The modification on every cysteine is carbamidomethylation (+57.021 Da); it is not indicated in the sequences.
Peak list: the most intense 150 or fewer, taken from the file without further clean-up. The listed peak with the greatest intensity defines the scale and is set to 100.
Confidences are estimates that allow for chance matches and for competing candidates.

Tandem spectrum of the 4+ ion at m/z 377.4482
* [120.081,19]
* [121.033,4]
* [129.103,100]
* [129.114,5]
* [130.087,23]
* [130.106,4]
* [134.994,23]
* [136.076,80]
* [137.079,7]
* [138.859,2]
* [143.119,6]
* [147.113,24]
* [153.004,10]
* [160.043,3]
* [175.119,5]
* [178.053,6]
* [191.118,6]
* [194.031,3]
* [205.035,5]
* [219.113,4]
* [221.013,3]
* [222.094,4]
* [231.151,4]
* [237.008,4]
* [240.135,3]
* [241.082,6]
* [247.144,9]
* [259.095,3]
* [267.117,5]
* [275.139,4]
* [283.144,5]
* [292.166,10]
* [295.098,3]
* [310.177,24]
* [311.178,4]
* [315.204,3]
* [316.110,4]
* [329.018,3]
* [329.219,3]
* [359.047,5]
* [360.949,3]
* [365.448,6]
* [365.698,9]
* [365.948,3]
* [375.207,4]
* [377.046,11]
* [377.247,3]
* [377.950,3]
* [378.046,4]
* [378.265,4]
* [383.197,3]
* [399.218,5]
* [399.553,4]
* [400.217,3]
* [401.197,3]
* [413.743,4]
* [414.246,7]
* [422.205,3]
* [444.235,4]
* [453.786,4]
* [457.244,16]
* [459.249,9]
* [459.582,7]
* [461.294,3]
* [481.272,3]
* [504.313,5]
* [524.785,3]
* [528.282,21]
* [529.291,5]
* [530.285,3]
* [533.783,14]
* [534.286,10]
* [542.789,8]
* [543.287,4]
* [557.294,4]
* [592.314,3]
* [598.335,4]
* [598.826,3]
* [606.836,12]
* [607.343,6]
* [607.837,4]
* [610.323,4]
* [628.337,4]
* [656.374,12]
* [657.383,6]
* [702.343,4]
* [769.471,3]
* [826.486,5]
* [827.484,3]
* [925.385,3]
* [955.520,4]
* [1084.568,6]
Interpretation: MYKEEGLKAFYK (confidence 0.99)
PTMs: none
Elemental formula: C71H107N15O19S
Calculated mass: 1505.7588 Da
Mass error: +3.2 ppm
Matched intensity: 64%
Bonds covered: 11 of 11
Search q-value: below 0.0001
Ion assignments:
| m/z | ion |
|---|---|
| 147.11 | y1 |
| 310.18 | y2 |
| 457.24 | y3 |
| 528.28 | y4 |
| 656.37 | y5 |
| 769.47 | y6 |
| 826.49 | y7 |
| 413.74 | y7 2+ |
| 955.52 | y8 |
| 1084.57 | y9 |
| 542.79 | y9 2+ |
| 606.84 | y10 2+ |
| 459.25 | y11 3+ |
| 129.10 | y1-H2O |
| 130.09 | y1-NH3 |
| 292.17 | y2-H2O |
| 533.78 | y9-H2O 2+ |
| 267.12 | a2 |
| 191.12 | internal AF-CO |
| 219.11 | internal AF |
| 241.08 | internal EE-H2O |
| 259.10 | internal EE |
| 120.08 | Imm-F |
| 136.08 | Imm-Y |
| 130.11 | y1-H2O isotope |
| 137.08 | Imm-Y isotope |
| 311.18 | y2 isotope |
| 459.58 | y11 3+ isotope |
| 529.29 | y4 isotope |
| 534.29 | y9-H2O 2+ isotope |
| 543.29 | y9 2+ isotope |
| 607.34 | y10 2+ isotope |
| 657.38 | y5 isotope |
| 827.48 | y7 isotope |

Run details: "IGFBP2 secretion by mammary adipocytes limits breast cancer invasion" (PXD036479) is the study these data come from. The sample analysed here came from Homo sapiens. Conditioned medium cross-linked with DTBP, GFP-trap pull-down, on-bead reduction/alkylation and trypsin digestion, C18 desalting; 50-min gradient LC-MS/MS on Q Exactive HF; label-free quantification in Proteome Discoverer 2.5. Conditions of this sample: material: conditioned medium; extract: GFP-trap immunoprecipitation after DTBP cross-linking. The protease used was trypsin. Mass spectrometer: Q Exactive HF. Fragmentation method: HCD.